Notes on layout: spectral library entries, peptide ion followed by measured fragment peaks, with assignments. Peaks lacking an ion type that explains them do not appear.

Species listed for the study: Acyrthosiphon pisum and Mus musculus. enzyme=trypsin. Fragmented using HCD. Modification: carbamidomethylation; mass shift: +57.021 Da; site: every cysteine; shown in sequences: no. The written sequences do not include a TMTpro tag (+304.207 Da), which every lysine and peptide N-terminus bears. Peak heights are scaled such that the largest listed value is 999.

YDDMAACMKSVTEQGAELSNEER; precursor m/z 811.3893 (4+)
Ion at 136.076, int. 362 imm. Y; Ion at 175.119, int. 521 y_1
Ion at 305.215, int. 352 whole tag; Ion at 634.280, int. 451 y_5
Ion at 698.332, int. 999 b_3; Ion at 747.364, int. 357 y_6
Ion at 829.373, int. 719 b_4; Ion at 847.915, int. 313 b_9++
Ion at 876.405, int. 338 y_7; Ion at 900.410, int. 571 b_5
Ion at 971.446, int. 556 b_6; Ion at 1004.465, int. 580 y_9
Ion at 1056.533, int. 475 y_16++; Ion at 1362.615, int. 418 y_12
How sure: 99%

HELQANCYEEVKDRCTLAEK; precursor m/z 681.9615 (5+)
Ion at 110.071, int. 189 imm. H; Ion at 221.640, int. 467 b_1++
Ion at 286.162, int. 999 b_2++; Ion at 305.215, int. 154 whole tag
Ion at 342.704, int. 427 b_3++; Ion at 406.733, int. 679 b_4++
Ion at 414.279, int. 162 a_1; Ion at 442.251, int. 186 b_5++
Ion at 442.274, int. 886 b_1; Ion at 451.320, int. 262 y_1
Ion at 499.274, int. 120 b_6++; Ion at 571.316, int. 980 b_2
Ion at 580.363, int. 171 y_2; Ion at 591.336, int. 155 y_7++
Ion at 651.400, int. 215 y_3; Ion at 684.401, int. 657 b_3
Ion at 696.054, int. 147 y_12+++; Ion at 696.388, int. 267 y_12+++ 13C
Ion at 750.410, int. 154 y_13+++; Ion at 750.743, int. 396 y_13+++ 13C
Ion at 812.465, int. 133 b_4
How sure: 99%